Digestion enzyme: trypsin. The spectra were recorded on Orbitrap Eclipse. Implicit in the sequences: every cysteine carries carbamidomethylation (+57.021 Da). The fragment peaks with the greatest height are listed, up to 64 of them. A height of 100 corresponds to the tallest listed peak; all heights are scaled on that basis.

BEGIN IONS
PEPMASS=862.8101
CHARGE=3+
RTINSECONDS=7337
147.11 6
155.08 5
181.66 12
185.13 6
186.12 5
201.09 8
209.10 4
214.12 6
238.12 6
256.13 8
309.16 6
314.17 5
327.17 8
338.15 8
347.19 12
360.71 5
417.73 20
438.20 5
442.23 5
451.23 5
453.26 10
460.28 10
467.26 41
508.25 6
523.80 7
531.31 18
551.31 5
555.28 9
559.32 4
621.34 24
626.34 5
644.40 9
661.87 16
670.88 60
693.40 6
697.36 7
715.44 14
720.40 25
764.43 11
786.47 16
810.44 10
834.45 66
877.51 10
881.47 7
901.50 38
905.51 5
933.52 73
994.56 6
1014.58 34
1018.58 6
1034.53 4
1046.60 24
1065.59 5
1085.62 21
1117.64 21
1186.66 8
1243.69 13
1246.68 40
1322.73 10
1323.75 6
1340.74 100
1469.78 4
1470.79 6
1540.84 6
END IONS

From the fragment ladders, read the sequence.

From precursor m/z 862.8101 and charge 3+, the neutral mass comes to 2585.408 Da.

Beginning at water plus a proton (19.018), read the y ions from the C-terminus:
y1 147.11: +128.09 = K
y3 347.19: +200.08 = a gap, perhaps A + E
y4 460.28: +113.09 = L/I
y5 531.31: +71.03 = A
y6 644.40: +113.09 = L/I
y7 715.44: +71.04 = A
y8 786.47: +71.03 = A
y9 901.50: +115.03 = D
y10 1014.58: +113.08 = L/I
y11 1085.62: +71.04 = A
y12 1186.66: +101.04 = T
y13 1243.69: +57.03 = G
y14 1340.74: +97.05 = P
y15 1469.78: +129.04 = E
y16 1540.84: +71.06 = A
The whole peptide (MH+) lies 1045.58 above the last y ion, matching residues left unassigned

b ladder, starting at 1.007 for a proton, read from the N-terminus:
b2 209.10: +208.09 = a gap, perhaps A + H
b3 338.15: +129.05 = E
b4 451.23: +113.08 = L/I
b5 508.25: +57.02 = G
b6 621.34: +113.09 = L/I
b7 720.40: +99.06 = V
b8 834.45: +114.05 = N
b9 933.52: +99.07 = V
b10 1046.60: +113.08 = L/I
b11 1117.64: +71.04 = A
b12 1246.68: +129.04 = E

Putting the steps together: <gap 208.09>ELGLVNVLAEPGTALDAALAL<gap 200.08>K. This is not a full sequence. Any L could be I.

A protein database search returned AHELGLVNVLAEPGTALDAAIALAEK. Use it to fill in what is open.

208.09 Da is AH, whose residues add up to 208.096.
200.08 Da is AE, whose residues add up to 200.080.
Total: 2585.406 Da calculated, 2585.408 Da from the precursor.

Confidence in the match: 0.99
Marked peaks:
ion	m/z
y1	147.11
int PG	155.08
int LA	185.13
int VN-CO	186.12
int AE	201.09
b2	209.10
int VN	214.12
int PGT-H2O	238.12
int PGT	256.13
int LAE	314.17
int PGTA	327.17
b3	338.15
y3	347.19
b7^2	360.71
b8^2	417.73
b4	451.23
y4	460.28
b9^2	467.26
b5	508.25
b10^2	523.80
y5	531.31
b11^2	559.32
b6	621.34
y6	644.40
y14-H2O^2	661.87
y14^2	670.88
y7	715.44
b7	720.40
y8	786.47
b8	834.45
y9	901.50
b9	933.52
y10	1014.58
b10	1046.60
y11	1085.62
b11	1117.64
y12	1186.66
y13	1243.69
b12	1246.68
y14-H2O	1322.73
y14	1340.74
y15	1469.78
y15 M+1	1470.79
y16	1540.84